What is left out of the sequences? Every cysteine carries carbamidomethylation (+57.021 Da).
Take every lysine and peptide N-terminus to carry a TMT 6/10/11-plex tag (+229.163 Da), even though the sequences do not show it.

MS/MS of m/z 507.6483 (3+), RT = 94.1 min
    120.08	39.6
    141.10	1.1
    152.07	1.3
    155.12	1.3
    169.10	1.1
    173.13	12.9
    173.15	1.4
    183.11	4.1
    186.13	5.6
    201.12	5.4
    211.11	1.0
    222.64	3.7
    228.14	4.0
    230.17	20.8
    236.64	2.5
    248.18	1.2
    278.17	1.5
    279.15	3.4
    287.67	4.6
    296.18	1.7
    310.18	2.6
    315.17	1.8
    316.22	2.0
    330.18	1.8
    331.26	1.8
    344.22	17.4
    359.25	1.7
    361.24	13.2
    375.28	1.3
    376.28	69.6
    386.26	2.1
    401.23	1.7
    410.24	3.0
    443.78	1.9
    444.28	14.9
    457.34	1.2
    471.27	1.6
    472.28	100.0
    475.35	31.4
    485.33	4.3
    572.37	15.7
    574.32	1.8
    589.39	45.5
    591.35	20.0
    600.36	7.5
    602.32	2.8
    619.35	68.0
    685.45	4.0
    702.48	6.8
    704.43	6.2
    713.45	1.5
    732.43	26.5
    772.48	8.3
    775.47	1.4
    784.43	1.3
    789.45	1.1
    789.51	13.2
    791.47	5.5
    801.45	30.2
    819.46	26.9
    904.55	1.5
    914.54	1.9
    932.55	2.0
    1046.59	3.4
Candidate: NQFLSLNVK (prob. 0.99)
Modifications: only the fixed ones
Elemental formula: C64[13C]8H119N15[15N]2O18
Share of listed intensity explained: 88%
Cleavages seen: 8 of 8
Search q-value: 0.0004
Taxon: Desulfitobacterium hafniense
Observed mass: 1519.923 Da
Order taken from the database: none
Assignments: imm(F) (120.08), int. LS-CO (173.13), int. LS-H2O (183.11), int. LS (201.12), int. LN (228.14), tag ion (230.17), int. SLN (315.17), a1 (316.22), b1 (344.22), y1-NH3 (359.25), y1 (376.28), a2 (444.28), y2-H2O (457.34), b2 (472.28), y2 (475.35), y3-NH3 (572.37), y3 (589.39), a3 (591.35), b3-NH3 (602.32), b3 (619.35), y4-NH3 (685.45), y4 (702.48), a4 (704.43), b4 (732.43), y5-NH3 (772.48), y5 (789.51), a5 (791.47), b5-H2O (801.45), b5 (819.46), a6 (904.55), b6-H2O (914.54), b6 (932.55), b7 (1046.59)

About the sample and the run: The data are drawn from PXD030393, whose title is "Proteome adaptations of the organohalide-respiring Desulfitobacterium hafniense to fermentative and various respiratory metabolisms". The sample originates from Desulfitobacterium hafniense DCB-2. Experimental condition: strain: DCB-2; material: cells; extract: OFF-Gel peptide fraction; fraction: 12. Peptides were produced with trypsin as the protease. The instrument was Orbitrap Fusion Lumos, and the fragmentation method was HCD.